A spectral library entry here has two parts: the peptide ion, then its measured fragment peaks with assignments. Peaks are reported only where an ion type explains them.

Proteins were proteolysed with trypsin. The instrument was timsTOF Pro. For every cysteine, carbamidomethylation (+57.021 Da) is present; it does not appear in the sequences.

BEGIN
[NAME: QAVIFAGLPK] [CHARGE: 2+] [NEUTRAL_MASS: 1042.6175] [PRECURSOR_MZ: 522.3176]
│ m/z │ Intensität │ Zuordnung │
│ 226.156 │ 1.73 │ y2-H2O │
│ 244.169 │ 40.23 │ y2 │
│ 276.137 │ 9.99 │ int. FAG │
│ 281.165 │ 8.18 │ b3-H2O │
│ 282.148 │ 7.76 │ b3-NH3 │
│ 284.199 │ 1.55 │ int. AVI │
│ 299.173 │ 11.65 │ b3 │
│ 357.254 │ 9.13 │ y3 │
│ 360.230 │ 2.77 │ int. VIF │
│ 389.220 │ 15.37 │ int. IFAG │
│ 394.247 │ 9.11 │ b4-H2O │
│ 395.230 │ 7.14 │ b4-NH3 │
│ 412.255 │ 2.38 │ b4 │
│ 414.271 │ 13.28 │ y4 │
│ 485.309 │ 36.21 │ y5 │
│ 531.332 │ 1.98 │ a5 │
│ 541.313 │ 13.04 │ b5-H2O │
│ 542.299 │ 4.22 │ b5-NH3 │
│ 559.327 │ 3.19 │ b5 │
│ 612.353 │ 9.95 │ b6-H2O │
│ 613.333 │ 2.33 │ b6-NH3 │
│ 632.377 │ 100.00 │ y6 │
│ 669.374 │ 44.43 │ b7-H2O │
│ 745.462 │ 69.97 │ y7 │
│ 782.458 │ 20.80 │ b8-H2O │
│ 844.532 │ 42.68 │ y8 │
│ 915.568 │ 13.72 │ y9 │
END
Conf.: very strong, 99%

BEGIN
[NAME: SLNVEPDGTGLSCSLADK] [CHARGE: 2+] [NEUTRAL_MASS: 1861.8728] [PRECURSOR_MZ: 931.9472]
│ m/z │ Intensität │ Zuordnung │
│ 262.143 │ 2.70 │ y2 │
│ 315.168 │ 21.53 │ b3 │
│ 343.162 │ 9.72 │ int. NVE │
│ 386.242 │ 14.31 │ a4 │
│ 414.237 │ 43.38 │ b4 │
│ 446.264 │ 2.45 │ y4 │
│ 515.282 │ 11.18 │ y5-H2O │
│ 525.269 │ 4.90 │ b5-H2O │
│ 526.252 │ 18.30 │ y10++ │
│ 533.293 │ 5.73 │ y5 │
│ 543.278 │ 57.62 │ b5 │
│ 693.332 │ 1.96 │ y6 │
│ 780.358 │ 16.16 │ y7 │
│ 812.376 │ 3.10 │ b8 │
│ 950.465 │ 11.19 │ y9 │
│ 1320.615 │ 68.60 │ y13 │
│ 1449.655 │ 29.05 │ y14 │
│ 1862.889 │ 100.00 │ precursor │
END
Conf.: very strong, 99%

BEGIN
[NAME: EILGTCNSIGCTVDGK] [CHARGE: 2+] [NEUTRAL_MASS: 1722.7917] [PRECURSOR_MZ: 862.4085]
│ m/z │ Intensität │ Zuordnung │
│ 215.142 │ 3.02 │ a2 │
│ 243.136 │ 1.98 │ b2 │
│ 319.161 │ 5.22 │ y3 │
│ 395.228 │ 2.00 │ b4-H2O │
│ 413.239 │ 2.59 │ b4 │
│ 496.279 │ 2.26 │ b5-H2O │
│ 514.287 │ 5.37 │ b5 │
│ 519.275 │ 1.64 │ y5 │
│ 596.766 │ 1.89 │ y11-H2O++ │
│ 674.321 │ 2.38 │ b6 │
│ 679.299 │ 1.74 │ y6 │
│ 736.333 │ 19.36 │ y7 │
│ 789.365 │ 2.10 │ y15-NH3++ │
│ 849.417 │ 6.82 │ y8 │
│ 857.376 │ 2.95 │ b8-H2O │
│ 875.403 │ 3.49 │ b8 │
│ 936.457 │ 3.34 │ y9 │
│ 970.462 │ 2.37 │ b9-H2O │
│ 988.481 │ 1.74 │ b9 │
│ 1050.501 │ 4.90 │ y10 │
│ 1210.532 │ 5.98 │ y11 │
│ 1368.598 │ 12.66 │ y13 │
│ 1463.650 │ 3.91 │ y14-H2O │
│ 1481.677 │ 29.71 │ y14 │
│ 1723.807 │ 100.00 │ precursor │
END
Conf.: very strong, 99%

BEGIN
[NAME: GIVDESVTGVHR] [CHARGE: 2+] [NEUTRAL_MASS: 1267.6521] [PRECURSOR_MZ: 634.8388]
│ m/z │ Intensität │ Zuordnung │
│ 312.179 │ 12.32 │ y2 │
│ 332.112 │ 8.81 │ int. DES │
│ 344.145 │ 9.55 │ int. VDE │
│ 468.268 │ 41.85 │ y4 │
│ 500.250 │ 13.06 │ y9++ │
│ 514.250 │ 5.94 │ b5 │
│ 569.316 │ 59.38 │ y5 │
│ 601.285 │ 6.31 │ b6 │
│ 625.830 │ 6.58 │ precursor-H2O++ │
│ 668.388 │ 34.50 │ y6 │
│ 738.391 │ 7.26 │ y7-NH3 │
│ 755.419 │ 100.00 │ y7 │
│ 867.445 │ 7.35 │ y8-NH3 │
│ 884.464 │ 56.25 │ y8 │
│ 981.481 │ 6.27 │ y9-H2O │
│ 999.489 │ 64.89 │ y9 │
│ 1080.561 │ 13.90 │ y10-H2O │
│ 1098.560 │ 49.10 │ y10 │
END
Conf.: very strong, 99%